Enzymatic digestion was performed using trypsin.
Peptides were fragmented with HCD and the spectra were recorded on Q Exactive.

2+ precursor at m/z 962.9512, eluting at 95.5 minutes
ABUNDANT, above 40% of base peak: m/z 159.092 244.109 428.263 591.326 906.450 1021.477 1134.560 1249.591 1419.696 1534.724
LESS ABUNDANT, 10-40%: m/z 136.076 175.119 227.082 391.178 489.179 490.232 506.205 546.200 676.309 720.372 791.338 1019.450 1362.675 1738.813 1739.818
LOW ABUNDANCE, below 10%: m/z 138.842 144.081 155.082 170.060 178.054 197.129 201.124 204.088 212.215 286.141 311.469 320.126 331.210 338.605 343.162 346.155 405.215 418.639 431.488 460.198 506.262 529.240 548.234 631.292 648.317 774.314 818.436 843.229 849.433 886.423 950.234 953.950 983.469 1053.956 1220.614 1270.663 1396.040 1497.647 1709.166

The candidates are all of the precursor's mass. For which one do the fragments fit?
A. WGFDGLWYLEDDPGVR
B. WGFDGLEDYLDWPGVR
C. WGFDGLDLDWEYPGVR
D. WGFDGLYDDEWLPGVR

C.

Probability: 0.99
Ion assignments: Imm-Y at 136.076, PG internal at 155.082, Imm-W at 159.092, y1 at 175.119, b2 at 244.109, DGL internal at 286.141, GFD internal at 320.126, y3 at 331.210, b3 at 391.178, y4 at 428.263, b4 at 506.205, y5 at 591.326, a6 at 648.317, b6 at 676.309, y6 at 720.372, b7 at 791.338, y7 at 906.450, precursor-H2O 2+ at 953.950, b9 at 1019.450, y8 at 1021.477, y9 at 1134.560, y10 at 1249.591, y11 at 1362.675, y12 at 1419.696, b12 at 1497.647, y13 at 1534.724, y15 at 1738.813, y15 M+1 at 1739.818